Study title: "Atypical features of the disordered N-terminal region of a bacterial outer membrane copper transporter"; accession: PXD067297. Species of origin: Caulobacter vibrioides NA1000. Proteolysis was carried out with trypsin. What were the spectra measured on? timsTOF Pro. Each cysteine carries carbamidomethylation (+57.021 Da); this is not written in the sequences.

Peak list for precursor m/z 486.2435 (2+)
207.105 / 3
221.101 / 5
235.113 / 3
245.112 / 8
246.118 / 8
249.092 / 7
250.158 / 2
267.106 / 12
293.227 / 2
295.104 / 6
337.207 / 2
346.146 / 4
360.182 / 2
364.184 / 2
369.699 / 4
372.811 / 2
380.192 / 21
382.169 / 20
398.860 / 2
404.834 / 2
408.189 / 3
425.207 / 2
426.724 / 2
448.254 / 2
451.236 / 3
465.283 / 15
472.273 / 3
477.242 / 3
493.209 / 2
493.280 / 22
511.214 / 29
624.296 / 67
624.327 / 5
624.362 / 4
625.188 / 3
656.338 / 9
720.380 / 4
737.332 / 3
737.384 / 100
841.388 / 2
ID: AYLLEHPE
Assignment confidence: 99%
Competing matches: n/a
Theoretical neutral mass: 970.4760 Da; Explained intensity: 65%; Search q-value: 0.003; Protein match: Outer membrane protein (CCNA_01956, A0A0H3C8M2); Residues: 39-46; Precursor neutral mass: 970.472 Da; Order taken from the database: A1-Y2, P7-E8
Peak labels:
mz,ion
245.112,y2
382.169,y3
511.214,y4
624.296,y5
737.384,y6
493.209,y4-H2O
477.242,precursor-H2O^2
267.106,int EH
380.192,int LEH